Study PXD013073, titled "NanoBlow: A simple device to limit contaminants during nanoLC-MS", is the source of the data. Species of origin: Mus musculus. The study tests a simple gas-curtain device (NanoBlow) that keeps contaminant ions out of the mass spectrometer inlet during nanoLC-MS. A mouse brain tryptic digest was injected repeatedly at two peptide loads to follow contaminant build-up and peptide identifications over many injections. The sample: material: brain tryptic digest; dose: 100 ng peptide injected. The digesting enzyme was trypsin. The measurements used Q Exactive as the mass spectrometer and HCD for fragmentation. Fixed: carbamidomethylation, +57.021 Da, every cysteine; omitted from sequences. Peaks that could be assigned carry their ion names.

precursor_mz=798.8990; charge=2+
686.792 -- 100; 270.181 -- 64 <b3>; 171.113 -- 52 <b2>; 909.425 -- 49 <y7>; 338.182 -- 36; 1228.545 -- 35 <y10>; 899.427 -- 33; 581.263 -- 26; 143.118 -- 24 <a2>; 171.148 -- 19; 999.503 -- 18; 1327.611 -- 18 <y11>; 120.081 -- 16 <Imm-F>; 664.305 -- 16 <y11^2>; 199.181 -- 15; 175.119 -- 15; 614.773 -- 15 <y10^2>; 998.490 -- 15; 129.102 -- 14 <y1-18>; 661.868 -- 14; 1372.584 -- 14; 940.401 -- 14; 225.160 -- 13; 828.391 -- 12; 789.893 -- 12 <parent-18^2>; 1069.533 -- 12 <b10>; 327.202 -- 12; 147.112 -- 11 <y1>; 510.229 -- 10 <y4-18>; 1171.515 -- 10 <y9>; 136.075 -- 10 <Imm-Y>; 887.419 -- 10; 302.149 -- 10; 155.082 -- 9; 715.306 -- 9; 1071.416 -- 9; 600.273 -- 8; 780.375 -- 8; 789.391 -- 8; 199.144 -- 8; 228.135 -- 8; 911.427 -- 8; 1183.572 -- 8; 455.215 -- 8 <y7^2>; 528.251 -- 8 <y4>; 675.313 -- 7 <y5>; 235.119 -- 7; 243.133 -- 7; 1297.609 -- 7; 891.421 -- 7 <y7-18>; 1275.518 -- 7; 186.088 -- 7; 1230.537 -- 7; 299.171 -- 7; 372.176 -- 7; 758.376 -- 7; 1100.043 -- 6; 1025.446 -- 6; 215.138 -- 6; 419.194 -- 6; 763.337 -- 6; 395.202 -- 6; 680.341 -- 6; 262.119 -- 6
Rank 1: AVVVGFDPHFSYMK (secure, 99%)
Chemical formula: C76H109N17O19S; Calculated monoisotopic mass: 1595.7806 Da; Precursor error: +1.8 ppm; Bonds covered: 8 of 13; Source protein: Glycerol-3-phosphate phosphatase (Pgp, Q8CHP8); Position in protein: 167-180; Neutral mass: 1595.783 Da